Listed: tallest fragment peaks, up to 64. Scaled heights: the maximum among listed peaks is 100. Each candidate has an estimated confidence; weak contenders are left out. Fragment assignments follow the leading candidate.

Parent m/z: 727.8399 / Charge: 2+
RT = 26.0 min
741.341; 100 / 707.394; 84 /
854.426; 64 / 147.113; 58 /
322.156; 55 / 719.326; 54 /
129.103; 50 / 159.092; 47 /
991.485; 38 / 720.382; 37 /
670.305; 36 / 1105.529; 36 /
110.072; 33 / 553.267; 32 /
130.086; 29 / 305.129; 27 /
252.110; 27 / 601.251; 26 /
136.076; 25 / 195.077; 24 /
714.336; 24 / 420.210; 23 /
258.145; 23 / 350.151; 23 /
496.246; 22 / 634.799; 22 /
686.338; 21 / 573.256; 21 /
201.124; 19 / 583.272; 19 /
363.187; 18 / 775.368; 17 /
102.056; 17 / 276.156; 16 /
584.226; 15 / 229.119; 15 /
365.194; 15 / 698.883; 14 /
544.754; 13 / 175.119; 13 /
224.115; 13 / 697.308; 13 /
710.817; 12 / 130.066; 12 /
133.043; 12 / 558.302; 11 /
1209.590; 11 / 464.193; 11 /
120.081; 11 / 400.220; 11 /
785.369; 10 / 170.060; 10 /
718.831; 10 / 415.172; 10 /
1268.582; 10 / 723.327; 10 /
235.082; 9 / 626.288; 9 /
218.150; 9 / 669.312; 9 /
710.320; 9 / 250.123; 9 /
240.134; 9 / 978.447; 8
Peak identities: 102.056 [Imm-E] | 110.072 [Imm-H] | 129.103 [y1-H2O] | 130.086 [y1-NH3] | 136.076 [Imm-Y] | 147.113 [y1] | 159.092 [Imm-W] | 224.115 [internal NH-CO] | 252.110 [internal NH] | 258.145 [y2-H2O] | 276.156 [y2] | 322.156 [a2] | 350.151 [b2] | 363.187 [y3] | 365.194 [internal NHI] | 415.172 [internal YNH] | 420.210 [y4] | 464.193 [b3] | 496.246 [y9²⁺] | 544.754 [y10-NH3²⁺] | 553.267 [y10²⁺] | 573.256 [a4] | 583.272 [y5] | 584.226 [b4-NH3] | 601.251 [b4] | 626.288 [y11-NH3²⁺] | 634.799 [y11²⁺] | 670.305 [y6] | 686.338 [a5] | 697.308 [b5-NH3] | 714.336 [b5] | 718.831 [p-H2O²⁺] | 719.326 [p-NH3²⁺] | 723.327 [y7-H2O] | 741.341 [y7] | 785.369 [b6] | 854.426 [y8] | 991.485 [y9] | 1105.529 [y10] | 1268.582 [y11]
Assignment: WYNHIASYGSEK
Assignment confidence: 0.99
Lower-ranked matches: none
Mods: none; Theoretical neutral mass: 1453.6626 Da; Error: +1.8 ppm; Bond coverage: 11 of 11; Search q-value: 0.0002; Precursor neutral mass: 1453.665 Da

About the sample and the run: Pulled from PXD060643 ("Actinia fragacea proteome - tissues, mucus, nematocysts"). Sampled organism(s): Actinia fragacea. Recorded for this sample: extract: SDT buffer protein extract, trypsin digest. The digestion used trypsin. Fragmentation was carried out by HCD, with Q Exactive HF as the instrument.